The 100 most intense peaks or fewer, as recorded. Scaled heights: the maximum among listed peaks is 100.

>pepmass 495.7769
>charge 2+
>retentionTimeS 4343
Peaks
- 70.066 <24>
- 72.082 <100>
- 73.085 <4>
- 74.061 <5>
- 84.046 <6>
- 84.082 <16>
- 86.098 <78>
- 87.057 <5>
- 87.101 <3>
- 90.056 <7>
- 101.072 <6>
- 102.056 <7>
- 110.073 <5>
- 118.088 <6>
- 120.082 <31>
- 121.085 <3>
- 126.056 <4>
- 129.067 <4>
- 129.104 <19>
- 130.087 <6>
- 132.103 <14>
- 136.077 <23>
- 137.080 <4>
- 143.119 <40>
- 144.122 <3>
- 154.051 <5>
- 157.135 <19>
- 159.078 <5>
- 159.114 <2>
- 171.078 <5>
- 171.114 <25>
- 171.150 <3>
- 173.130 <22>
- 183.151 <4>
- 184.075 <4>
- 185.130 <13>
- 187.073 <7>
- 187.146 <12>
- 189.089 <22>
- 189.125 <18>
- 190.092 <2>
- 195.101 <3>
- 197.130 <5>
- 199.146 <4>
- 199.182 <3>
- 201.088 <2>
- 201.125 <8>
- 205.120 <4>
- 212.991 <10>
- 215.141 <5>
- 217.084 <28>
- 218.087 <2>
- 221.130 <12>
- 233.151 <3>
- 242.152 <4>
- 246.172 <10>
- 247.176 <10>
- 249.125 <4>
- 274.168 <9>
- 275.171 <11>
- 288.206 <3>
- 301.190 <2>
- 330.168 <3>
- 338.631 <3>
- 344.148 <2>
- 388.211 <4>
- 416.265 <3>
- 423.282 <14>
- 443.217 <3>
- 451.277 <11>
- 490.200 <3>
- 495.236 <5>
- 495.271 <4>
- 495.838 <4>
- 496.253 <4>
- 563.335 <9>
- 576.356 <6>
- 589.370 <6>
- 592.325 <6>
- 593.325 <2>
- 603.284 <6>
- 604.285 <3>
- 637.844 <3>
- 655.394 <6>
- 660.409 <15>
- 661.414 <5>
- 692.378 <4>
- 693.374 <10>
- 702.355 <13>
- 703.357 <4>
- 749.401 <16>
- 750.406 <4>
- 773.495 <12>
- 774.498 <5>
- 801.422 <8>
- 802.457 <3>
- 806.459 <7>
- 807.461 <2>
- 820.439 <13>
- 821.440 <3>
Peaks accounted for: 132.103 [y1 +L] | 288.206 [y2 +R] | 416.265 [y3 +Q] | 563.335 [y4 +F] | 692.378 [y5 +E] | 749.401 [y6 +G] | 820.439 [y7 +A] | 171.114 [b2 +GL] | 242.152 [b3 +A] | 143.119 [a2] | 84.046 [E-H2O immonium] | 86.098 [L/I immonium] | 101.072 [Q immonium] | 102.056 [E immonium] | 120.082 [F immonium] | 87.101 [L/I immonium M+1] | 121.085 [F immonium M+1] | 144.122 [a2 M+1] | 750.406 [y6 M+1] | 821.440 [y7 M+1]
Top hit: GLAGEFQRL
Confidence: near certain
Molecular formula: C44H71N13O13; Theoretical neutral mass: 989.5294 Da; Backbone bonds with an ion: 7 of 8; Organism: Homo sapiens; Neutral mass: 989.539 Da; Residues the ladder does not order: G1-L2

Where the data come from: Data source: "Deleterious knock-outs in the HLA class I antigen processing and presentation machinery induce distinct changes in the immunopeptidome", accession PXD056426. The sample was prepared from Homo sapiens. Sample preparation did not include digestion with a protease. How were the spectra acquired? On Q Exactive HF, using HCD.